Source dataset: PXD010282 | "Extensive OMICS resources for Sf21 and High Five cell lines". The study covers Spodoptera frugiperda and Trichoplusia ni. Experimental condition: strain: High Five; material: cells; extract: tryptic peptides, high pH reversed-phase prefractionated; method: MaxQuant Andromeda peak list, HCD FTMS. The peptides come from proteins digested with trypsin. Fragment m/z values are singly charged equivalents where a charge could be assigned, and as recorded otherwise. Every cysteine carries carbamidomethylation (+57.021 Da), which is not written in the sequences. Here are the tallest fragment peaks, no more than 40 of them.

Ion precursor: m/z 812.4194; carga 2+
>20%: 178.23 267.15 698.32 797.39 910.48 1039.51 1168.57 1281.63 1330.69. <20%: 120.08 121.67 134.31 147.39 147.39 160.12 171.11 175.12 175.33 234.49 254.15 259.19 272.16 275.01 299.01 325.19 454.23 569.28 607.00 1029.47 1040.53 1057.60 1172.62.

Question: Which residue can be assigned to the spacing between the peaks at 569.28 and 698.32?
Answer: Gap of 129.04 observed, consistent with residue mass 129.04 for glutamate (E).

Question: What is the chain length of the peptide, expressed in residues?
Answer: The peptide has 14 residues.

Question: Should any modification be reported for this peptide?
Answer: None.

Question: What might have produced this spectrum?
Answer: VATAIEELVEEHQR [confident]

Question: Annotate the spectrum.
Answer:
b2: 171.11
y1: 175.12
b3-H2O: 254.15
b3: 272.16
b4-H2O: 325.19
y4: 569.28
y5: 698.32
y6: 797.39
y7: 910.48
y8: 1039.51
y9: 1168.57
y10: 1281.63